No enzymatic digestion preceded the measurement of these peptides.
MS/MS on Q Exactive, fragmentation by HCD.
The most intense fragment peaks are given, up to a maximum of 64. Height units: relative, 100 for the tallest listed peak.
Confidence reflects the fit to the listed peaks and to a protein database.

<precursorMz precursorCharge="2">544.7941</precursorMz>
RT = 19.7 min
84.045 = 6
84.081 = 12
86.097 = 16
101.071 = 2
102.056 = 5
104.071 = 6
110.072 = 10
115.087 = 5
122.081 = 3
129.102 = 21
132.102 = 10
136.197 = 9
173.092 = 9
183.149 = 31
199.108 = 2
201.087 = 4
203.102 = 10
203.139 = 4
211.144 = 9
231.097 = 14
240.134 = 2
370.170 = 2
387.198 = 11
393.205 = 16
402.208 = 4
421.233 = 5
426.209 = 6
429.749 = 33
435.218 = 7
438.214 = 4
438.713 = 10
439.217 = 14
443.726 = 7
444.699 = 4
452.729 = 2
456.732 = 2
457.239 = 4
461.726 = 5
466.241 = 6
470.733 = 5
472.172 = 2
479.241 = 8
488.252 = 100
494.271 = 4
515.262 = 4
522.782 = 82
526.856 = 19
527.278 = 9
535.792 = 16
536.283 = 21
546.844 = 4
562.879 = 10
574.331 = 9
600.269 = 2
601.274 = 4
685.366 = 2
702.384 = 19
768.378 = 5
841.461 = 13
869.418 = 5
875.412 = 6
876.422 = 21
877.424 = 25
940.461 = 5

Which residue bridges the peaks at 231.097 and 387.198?
Gap of 156.101 observed, consistent with residue mass 156.101 for arginine (R).

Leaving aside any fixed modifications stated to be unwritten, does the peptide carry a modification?
Modifications to report: none.

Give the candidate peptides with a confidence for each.
TERQGGRTAL
Chance of being right: 99%

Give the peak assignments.
imm(E-H2O) 84.045
imm(L/I) 86.097
imm(Q) 101.071
imm(E) 102.056
y1 132.102
a2 203.102
y2 203.139
b2 231.097
b3-NH3 370.170
b3 387.198
b7++ 393.205
y8-NH3++ 421.233
y8++ 429.749
b8-NH3++ 435.218
b8++ 443.726
b9-NH3++ 470.733
b9++ 479.241
y9++ 494.271
b4 515.262
parent-H2O++ 535.792
parent-NH3++ 536.283
y6 574.331
y7-NH3 685.366
y7 702.384
b7-NH3 768.378
y8-NH3 841.461
b8-NH3 869.418
b9-NH3 940.461

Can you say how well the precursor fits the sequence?
theoretical_mz=544.7940; error=+0.2 ppm.